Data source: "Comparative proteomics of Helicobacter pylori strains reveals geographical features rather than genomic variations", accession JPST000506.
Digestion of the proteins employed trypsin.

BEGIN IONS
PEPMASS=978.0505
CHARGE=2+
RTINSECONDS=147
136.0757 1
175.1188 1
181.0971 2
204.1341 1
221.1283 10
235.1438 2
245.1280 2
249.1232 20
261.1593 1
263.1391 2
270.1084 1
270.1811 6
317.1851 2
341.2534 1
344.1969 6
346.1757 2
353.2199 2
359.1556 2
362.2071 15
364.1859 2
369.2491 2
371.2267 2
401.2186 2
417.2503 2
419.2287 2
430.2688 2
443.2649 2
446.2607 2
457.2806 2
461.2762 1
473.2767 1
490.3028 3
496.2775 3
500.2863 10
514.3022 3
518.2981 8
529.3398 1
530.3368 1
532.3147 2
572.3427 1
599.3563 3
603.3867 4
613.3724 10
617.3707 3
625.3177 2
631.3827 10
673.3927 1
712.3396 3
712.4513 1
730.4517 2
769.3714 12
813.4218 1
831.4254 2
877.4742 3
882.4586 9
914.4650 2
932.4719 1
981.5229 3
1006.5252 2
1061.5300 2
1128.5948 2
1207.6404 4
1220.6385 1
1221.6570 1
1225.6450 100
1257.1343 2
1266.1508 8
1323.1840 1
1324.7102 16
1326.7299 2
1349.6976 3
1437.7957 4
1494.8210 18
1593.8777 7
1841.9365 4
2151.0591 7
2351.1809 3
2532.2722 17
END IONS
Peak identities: a2 = 221.13; int PF = 245.13; b2 = 249.12; int FI = 261.16; int IVG = 270.18; b3-H2O = 344.20; b3 = 362.21; int VGLV = 369.25; int FIVG = 417.25; b4-H2O = 443.26; int LVPF = 457.28; b4 = 461.28; a5 = 490.30; y4 = 496.28; b5-H2O = 500.29; int PFVIG = 514.30; b5 = 518.30; a6 = 603.39; b6-H2O = 613.37; y5 = 625.32; b6 = 631.38; b7 = 730.45; y7 = 769.37; y8 = 882.46; y9 = 981.52; y10 = 1128.59; y11-H2O = 1207.64; y11 = 1225.65; y12 = 1324.71; y13 = 1437.80; y14 = 1494.82; y15 = 1593.88
Leading candidate: TFIVGLVPFVIGSETTFK (very strong)
Modifications: none
Theoretical neutral mass: 1954.0816 Da
Error: +2.5 ppm
Intensity explained: 73%
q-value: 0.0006
Observed mass: 1954.086 Da